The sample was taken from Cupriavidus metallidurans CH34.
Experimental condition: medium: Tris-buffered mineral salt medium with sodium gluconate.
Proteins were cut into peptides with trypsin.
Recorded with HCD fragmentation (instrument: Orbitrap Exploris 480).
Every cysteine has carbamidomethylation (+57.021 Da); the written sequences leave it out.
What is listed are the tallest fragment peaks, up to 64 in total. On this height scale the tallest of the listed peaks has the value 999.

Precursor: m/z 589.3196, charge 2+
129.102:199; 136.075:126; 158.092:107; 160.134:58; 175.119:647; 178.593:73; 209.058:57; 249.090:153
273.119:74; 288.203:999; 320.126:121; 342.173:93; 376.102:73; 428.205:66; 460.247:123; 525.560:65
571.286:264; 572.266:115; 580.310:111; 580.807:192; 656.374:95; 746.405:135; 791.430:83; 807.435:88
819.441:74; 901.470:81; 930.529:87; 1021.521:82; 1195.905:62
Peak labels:
175.12	y(1) +R
807.44	y(7)
1021.52	y(9) +DV
656.37	b(6)
819.44	b(7) +Y
158.09	y(1)-NH3
342.17	y(3)-NH3
580.31	prec-H2O++
580.81	prec-NH3++
136.08	immonium Y
Rank 1: RDVSVVYPSR (99%)
Molecular formula: C51H84N16O16
Calculated monoisotopic mass: 1176.6251 Da
Precursor error: -0.4 ppm
Bond coverage: 5 of 9
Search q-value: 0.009
Protein: Transcriptional regulator, LysR family (Rmet_3570, Q1LHD4)
Taxon: Cupriavidus metallidurans
Measured neutral mass: 1176.625 Da
Stretches of unproven order: D2-V3, S4-V6, P8-S9